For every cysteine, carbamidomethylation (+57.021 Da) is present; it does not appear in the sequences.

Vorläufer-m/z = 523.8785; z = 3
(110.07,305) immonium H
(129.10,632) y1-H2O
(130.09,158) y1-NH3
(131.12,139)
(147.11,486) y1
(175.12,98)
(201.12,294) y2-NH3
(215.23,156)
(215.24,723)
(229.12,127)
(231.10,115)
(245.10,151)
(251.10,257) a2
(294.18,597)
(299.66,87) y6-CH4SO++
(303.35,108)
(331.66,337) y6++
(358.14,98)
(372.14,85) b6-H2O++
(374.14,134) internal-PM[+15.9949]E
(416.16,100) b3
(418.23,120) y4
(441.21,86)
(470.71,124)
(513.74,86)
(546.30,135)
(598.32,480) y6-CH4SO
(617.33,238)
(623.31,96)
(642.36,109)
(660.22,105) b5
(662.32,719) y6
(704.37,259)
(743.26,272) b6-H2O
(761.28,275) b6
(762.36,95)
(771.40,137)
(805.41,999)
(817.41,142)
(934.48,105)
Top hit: DYHDETM[+15.9949]PM[+15.9949]EAAK (prob. 99%)
Mods: oxidation on M7 and oxidation on M9
Molecular formula: C64H96N16O26S2
Calculated monoisotopic mass: 1568.6123 Da
Mass error: +0.9 ppm
Share of listed intensity explained: 50%
Cleavages seen: 6 of 12
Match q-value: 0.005
Precursor neutral mass: 1568.614 Da

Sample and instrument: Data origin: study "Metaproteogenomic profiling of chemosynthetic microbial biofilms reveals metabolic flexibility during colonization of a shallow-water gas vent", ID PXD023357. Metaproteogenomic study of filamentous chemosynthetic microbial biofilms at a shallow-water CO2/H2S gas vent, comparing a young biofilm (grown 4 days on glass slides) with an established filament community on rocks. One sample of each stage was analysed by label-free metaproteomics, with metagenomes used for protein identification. The sample: organism: microbial mat metagenome (Epsilon- and Gammaproteobacteria); material: filamentous microbial biofilm; setting: shallow-water marine gas vent, about 3 m depth; extract: total protein, Laemmli buffer and urea, in-gel trypsin digest; method: label-free nanoLC-MS/MS, C18, Q Exactive HF, data-dependent acquisition. The protease used was trypsin.